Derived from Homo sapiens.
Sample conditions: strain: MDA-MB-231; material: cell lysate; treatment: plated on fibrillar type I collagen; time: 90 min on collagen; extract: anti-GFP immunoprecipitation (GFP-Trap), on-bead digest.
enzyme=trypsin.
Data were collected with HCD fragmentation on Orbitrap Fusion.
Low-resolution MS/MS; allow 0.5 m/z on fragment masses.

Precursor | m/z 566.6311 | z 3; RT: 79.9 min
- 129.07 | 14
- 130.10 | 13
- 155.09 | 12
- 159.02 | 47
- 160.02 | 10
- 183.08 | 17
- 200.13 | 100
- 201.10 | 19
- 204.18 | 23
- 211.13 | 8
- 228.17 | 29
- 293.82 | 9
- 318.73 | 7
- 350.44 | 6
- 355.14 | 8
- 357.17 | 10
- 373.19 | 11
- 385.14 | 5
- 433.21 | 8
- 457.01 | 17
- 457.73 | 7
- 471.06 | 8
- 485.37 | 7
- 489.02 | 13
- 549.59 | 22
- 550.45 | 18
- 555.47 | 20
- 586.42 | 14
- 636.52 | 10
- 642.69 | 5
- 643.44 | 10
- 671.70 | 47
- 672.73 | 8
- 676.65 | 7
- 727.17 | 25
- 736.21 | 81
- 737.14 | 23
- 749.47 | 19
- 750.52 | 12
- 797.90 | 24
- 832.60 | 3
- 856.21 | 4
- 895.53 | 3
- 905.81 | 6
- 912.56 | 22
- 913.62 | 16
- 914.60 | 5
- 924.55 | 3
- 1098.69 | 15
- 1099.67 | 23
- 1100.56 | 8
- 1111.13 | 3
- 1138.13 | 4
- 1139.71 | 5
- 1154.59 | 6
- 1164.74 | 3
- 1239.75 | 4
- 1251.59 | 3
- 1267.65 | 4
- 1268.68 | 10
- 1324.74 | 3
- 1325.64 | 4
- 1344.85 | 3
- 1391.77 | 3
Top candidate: NLEGWWYIRYLGK
Chance of being right: 99%
Formula: C83H116N20O19
Calculated mass: 1696.8726 Da
Precursor error: -0.6 ppm
Protein match: SH3 and PX domain-containing protein 2A (SH3PXD2A, Q5TCZ1)
Taxon: Homo sapiens
Order not shown by the fragments: N1-L2, G4-W5, R9-L11, G12-K13
Annotation: 204.18 y2 +GK, 636.52 y5 +RYL, 318.73 y5++, 749.47 y6 +I, 912.56 y7 +Y, 457.01 y7++, 1098.69 y8 +W, 549.59 y8++, 671.70 y10++ +GW, 736.21 y11++ +E, 228.17 b2 +NL, 357.17 b3 +E, 129.07 y1-H2O, 895.53 y7-NH3, 1267.65 y9-NH3, 1324.74 y10-NH3, 211.13 b2-NH3, 200.13 a2, 159.02 Imm-W, 913.62 y7 isotope